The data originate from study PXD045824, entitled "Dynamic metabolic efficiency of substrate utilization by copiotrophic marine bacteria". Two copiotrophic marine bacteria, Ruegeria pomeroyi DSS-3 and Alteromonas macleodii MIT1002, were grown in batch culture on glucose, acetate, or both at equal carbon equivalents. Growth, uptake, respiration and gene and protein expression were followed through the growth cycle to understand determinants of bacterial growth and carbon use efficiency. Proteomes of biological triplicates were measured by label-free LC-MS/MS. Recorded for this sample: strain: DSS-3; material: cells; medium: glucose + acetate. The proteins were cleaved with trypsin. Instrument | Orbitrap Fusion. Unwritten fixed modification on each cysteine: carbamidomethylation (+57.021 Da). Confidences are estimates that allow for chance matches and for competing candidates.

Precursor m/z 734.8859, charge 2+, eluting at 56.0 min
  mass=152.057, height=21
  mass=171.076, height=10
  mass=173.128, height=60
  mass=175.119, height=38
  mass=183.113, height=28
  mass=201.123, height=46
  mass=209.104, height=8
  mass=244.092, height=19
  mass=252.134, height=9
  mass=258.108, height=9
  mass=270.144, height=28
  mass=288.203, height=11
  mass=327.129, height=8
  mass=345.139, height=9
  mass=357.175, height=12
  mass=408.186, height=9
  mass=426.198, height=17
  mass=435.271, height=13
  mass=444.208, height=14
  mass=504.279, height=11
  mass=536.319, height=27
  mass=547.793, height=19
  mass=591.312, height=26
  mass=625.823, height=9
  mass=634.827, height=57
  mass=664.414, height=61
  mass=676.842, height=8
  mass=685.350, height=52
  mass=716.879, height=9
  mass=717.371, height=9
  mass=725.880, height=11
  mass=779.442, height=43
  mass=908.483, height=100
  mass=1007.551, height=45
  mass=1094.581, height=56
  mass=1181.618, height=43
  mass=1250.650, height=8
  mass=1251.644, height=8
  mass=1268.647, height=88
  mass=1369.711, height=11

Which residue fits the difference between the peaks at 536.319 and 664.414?
The observed gap, 128.095, agrees with the residue mass of lysine (K), 128.095.

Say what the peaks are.
ion	m/z
y1 +R	175.12
y2 +I	288.20
y3 +F	435.27
y4 +T	536.32
y5 +K	664.41
y6 +D	779.44
y7 +E	908.48
y8 +V	1007.55
y8++	504.28
y9 +S	1094.58
y9++	547.79
y10 +S	1181.62
y10++	591.31
y11 +S	1268.65
y11++	634.83
y12++ +T	685.35
b2 +VT	201.12
y11-H2O++	625.82
y12-NH3++	676.84
b2-H2O	183.11
b3-H2O	270.14
b4-H2O	357.18
b5-H2O	444.21
a2	173.13
prec-H2O++	725.88

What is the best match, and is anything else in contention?
VTSSSVEDKTFIR
Match probability: 99%

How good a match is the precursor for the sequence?
That is an error of +0.2 ppm, since the calculated m/z is 734.8857.

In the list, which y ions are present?
y1, y2, y3, y4, y5, y6, y7, y8, y9, y10, y11 and y12.

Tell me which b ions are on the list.
b2.

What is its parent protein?
Lipoprotein, SmpA/OmlA family (SPO2490, Q5LQJ9, Ruegeria pomeroyi), residues 127 to 139.